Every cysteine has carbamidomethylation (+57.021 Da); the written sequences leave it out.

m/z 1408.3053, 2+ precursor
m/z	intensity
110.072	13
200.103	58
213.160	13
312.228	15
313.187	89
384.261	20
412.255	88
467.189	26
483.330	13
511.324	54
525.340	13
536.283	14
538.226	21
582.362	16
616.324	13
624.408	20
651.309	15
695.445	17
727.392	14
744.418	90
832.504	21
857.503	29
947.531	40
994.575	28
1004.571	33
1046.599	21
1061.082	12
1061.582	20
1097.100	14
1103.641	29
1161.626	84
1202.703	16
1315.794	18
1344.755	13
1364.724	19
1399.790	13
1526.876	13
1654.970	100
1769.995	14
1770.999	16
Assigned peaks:
| m/z | ion |
|---|---|
| 744.418 | y6 |
| 857.503 | y7 +L |
| 1004.571 | y8 +F |
| 1103.641 | y9 +V |
| 1202.703 | y10 +V |
| 1315.794 | y11 +L |
| 1654.970 | y14 +PIE |
| 1769.995 | y15 +D |
| 1061.082 | y18^2+ +HDV |
| 200.103 | b2 +AQ |
| 313.187 | b3 +L |
| 412.255 | b4 +V |
| 511.324 | b5 +V |
| 624.408 | b6 +I |
| 695.445 | b7 +A |
| 832.504 | b8 +H |
| 947.531 | b9 +D |
| 1046.599 | b10 +V |
| 1161.626 | b11 +D |
| 727.392 | y6-17 |
| 384.261 | a4 |
| 483.330 | a5 |
| 1399.790 | precursor-17^2+ |
| 213.160 | int. LV |
| 312.228 | int. LVV |
| 467.189 | int. HDVD |
| 110.072 | H immonium |
| 1061.582 | y18^2+ 13C |
| 1770.999 | y15 13C |
Peptide matches:
1. AQLVVIAHDVDPIELVVFLPALCRK - 0.99
Modified residues: only the fixed ones; Cleavages seen: 16 of 24; From protein: Large ribosomal subunit protein eL8 (RPL7A, P62424); Protein positions: 152-176; Protein's organism: Homo sapiens; Precursor neutral mass: 2814.596 Da; Residues the ladder does not order: A1-Q2, P12-E14, P20-K25

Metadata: organism=Homo sapiens. Sample details: strain: HEK293; material: cells; extract: total proteome; method: SILAC labelling; fraction: 12. Protein digestion was performed with trypsin. The fragmentation method was HCD.